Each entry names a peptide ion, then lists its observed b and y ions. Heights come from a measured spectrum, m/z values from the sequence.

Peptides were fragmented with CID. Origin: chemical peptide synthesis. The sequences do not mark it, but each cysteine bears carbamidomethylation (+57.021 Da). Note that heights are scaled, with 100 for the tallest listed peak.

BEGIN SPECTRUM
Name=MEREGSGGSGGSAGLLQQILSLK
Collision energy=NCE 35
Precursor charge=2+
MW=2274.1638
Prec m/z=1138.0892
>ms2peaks
347.229	13 y3
417.191	7 b3
460.313	29 y4
546.234	13 b4
573.397	17 y5
582.241	2 b13^2
603.255	6 b5
635.890	3 y12^2
664.401	2 y13^2
667.294	4 b15^2
690.288	9 b6
692.912	2 y14^2
701.456	21 y6
723.836	7 b16^2
736.428	1 y15^2
747.309	10 b7
764.938	4 y16^2
787.865	18 b17^2
793.449	3 y17^2
804.331	12 b8
829.514	27 y7
836.965	6 y18^2
851.894	23 b18^2
865.476	2 y19^2
891.362	21 b9
908.436	31 b19^2
929.997	4 y20^2
942.598	48 y8
948.384	21 b10
964.978	17 b20^2
1005.405	18 b11
1008.494	100 b21^2
1055.682	19 y9
1065.036	12 b22^2
1072.569	8 y22^2
1092.438	27 b12
1112.704	29 y10
1163.475	35 b13
1183.741	12 y11
1220.496	21 b14
1270.773	10 y12
1327.794	14 y13
1333.580	66 b15
1384.816	15 y14
1446.664	88 b16
1471.848	11 y15
1528.869	8 y16
1574.723	67 b17
1585.891	10 y17
1672.923	5 y18
1702.781	41 b18
1729.944	12 y19
1815.865	54 b19
1858.987	8 y20
1928.949	60 b20
END SPECTRUM

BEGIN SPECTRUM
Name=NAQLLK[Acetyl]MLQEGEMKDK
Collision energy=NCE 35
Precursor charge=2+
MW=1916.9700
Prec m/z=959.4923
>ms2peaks
314.146	20 b3
390.235	12 y3
427.230	19 b4
477.776	5 b8^2
521.275	29 y4
539.266	3 y9^2
540.314	20 b5
541.805	5 b9^2
606.326	8 b10^2
650.318	9 y5
689.839	7 y11^2
699.358	5 b12^2
707.339	58 y6
710.420	56 b6
746.381	11 y12^2
764.879	5 b13^2
802.923	12 y13^2
828.926	30 b14^2
836.382	46 y7
841.460	23 b7
866.952	51 y14^2
886.440	7 b15^2
902.471	19 y15^2
1077.525	66 y9
1082.603	14 b9
1208.565	100 y10
1211.645	28 b10
1268.667	6 b11
1378.671	76 y11
1397.709	17 b12
1491.755	35 y12
1528.750	7 b13
1604.839	17 y13
1656.845	3 b14
1771.872	15 b15
END SPECTRUM

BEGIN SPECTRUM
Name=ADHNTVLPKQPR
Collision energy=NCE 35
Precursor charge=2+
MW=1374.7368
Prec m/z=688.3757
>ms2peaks
272.172	6 y2
324.130	4 b3
376.190	4 b7^2
400.230	7 y3
438.173	6 b4
526.814	7 y9^2
539.221	10 b5
595.344	100 y10^2
625.378	77 y5
638.289	26 b6
652.857	3 y11^2
738.462	51 y6
751.373	34 b7
837.531	23 y7
938.578	21 y8
976.521	3 b9
1052.621	13 y9
1104.580	3 b10
END SPECTRUM

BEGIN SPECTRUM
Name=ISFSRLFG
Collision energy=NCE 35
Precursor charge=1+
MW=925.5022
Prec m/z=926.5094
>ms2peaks
336.192	1 y3
348.192	3 b3
435.224	6 b4
492.293	7 y4
579.325	12 y5
591.325	100 b5
704.409	22 b6
726.393	15 y6
813.425	8 y7
851.477	52 b7
END SPECTRUM